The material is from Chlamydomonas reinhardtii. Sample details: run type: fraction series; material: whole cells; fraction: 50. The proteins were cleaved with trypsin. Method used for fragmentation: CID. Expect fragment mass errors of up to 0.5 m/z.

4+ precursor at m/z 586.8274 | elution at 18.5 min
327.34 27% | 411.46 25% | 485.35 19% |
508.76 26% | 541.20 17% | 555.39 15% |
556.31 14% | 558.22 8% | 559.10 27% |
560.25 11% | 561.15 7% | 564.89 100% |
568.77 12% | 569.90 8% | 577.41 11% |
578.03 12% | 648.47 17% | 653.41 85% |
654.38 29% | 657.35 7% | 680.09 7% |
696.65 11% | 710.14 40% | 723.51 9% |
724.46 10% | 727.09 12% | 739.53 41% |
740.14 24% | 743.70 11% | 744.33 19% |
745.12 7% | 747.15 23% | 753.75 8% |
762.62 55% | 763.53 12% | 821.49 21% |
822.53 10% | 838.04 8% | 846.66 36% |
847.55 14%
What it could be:
  KEEAAKAEEVAKPAAPAPAPVAAK, 99%
Backbone bonds with an ion: 11 of 23
Protein: Uncharacterized protein (CHLRE_11g478800v5, A0A2K3D8I4)
Protein positions: 629-652
Protein's organism: Chlamydomonas reinhardtii
Assigned peaks: b17+++ (564.89), y7 (653.41), b15++ (762.62), y23+++ (739.53), b22+++ (710.14), b17++ (846.66), y7 13C (654.38), y7++ (327.34), y9++ (411.46), y9 (821.49), y5 (485.35), y16++ (744.33), b16+++ (541.20), b14++ (727.09), y22+++ (696.65), y8 (724.46), y9 13C (822.53), b6 (657.35), y15++ (680.09)